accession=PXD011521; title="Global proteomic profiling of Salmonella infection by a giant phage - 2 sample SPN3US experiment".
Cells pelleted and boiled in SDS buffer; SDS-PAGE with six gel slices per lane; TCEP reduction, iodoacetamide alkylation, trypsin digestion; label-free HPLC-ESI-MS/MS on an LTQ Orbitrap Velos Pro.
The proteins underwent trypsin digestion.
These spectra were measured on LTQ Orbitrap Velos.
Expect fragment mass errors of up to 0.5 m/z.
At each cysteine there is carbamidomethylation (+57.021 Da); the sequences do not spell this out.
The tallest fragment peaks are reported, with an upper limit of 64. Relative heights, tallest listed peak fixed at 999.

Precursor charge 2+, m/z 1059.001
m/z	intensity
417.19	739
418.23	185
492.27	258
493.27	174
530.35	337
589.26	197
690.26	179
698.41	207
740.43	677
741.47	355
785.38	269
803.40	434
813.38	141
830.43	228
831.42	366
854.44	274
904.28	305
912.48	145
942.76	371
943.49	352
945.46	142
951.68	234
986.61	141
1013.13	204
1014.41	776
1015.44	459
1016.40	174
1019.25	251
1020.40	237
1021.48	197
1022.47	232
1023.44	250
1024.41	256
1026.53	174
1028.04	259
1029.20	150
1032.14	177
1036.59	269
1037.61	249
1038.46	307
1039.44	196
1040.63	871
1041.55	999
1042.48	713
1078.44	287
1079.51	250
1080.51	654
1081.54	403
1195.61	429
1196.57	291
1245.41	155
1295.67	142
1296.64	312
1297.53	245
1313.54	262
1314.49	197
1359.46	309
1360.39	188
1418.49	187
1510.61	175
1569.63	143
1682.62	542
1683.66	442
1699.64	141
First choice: DVTTGDTLCDP[+15.9949]DAPIILER
Match probability: 0.40
Runners-up: something else, 0.60
Observed mass: 2115.987 Da
Identified fragments:
417.19	739	b4 or y3
418.23	185	unknown
492.27	258	unknown
493.27	174	unknown
530.35	337	y4
589.26	197	b6
690.26	179	b7
698.41	207	unknown
740.43	677	y6
741.47	355	y6 iso1
785.38	269	b8-H2O
803.40	434	b8
813.38	141	y14-H2O²⁺
830.43	228	unknown
831.42	366	unknown
854.44	274	unknown
904.28	305	unknown
912.48	145	unknown
942.76	371	unknown
943.49	352	unknown
945.46	142	b9-H2O
951.68	234	unknown
986.61	141	unknown
1013.13	204	unknown
1014.41	776	unknown
1015.44	459	unknown
1016.40	174	unknown
1019.25	251	unknown
1020.40	237	unknown
1021.48	197	unknown
1022.47	232	unknown
1023.44	250	unknown
1024.41	256	unknown
1026.53	174	unknown
1028.04	259	unknown
1029.20	150	unknown
1032.14	177	unknown
1036.59	269	unknown
1037.61	249	unknown
1038.46	307	unknown
1039.44	196	unknown
1040.63	871	unknown
1041.55	999	unknown
1042.48	713	unknown
1078.44	287	b10
1079.51	250	b10 iso1
1080.51	654	unknown
1081.54	403	unknown
1195.61	429	unknown
1196.57	291	unknown
1245.41	155	unknown
1295.67	142	unknown
1296.64	312	unknown
1297.53	245	unknown
1313.54	262	unknown
1314.49	197	unknown
1359.46	309	unknown
1360.39	188	unknown
1418.49	187	unknown
1510.61	175	unknown
1569.63	143	b15-H2O
1682.62	542	unknown
1683.66	442	unknown
1699.64	141	unknown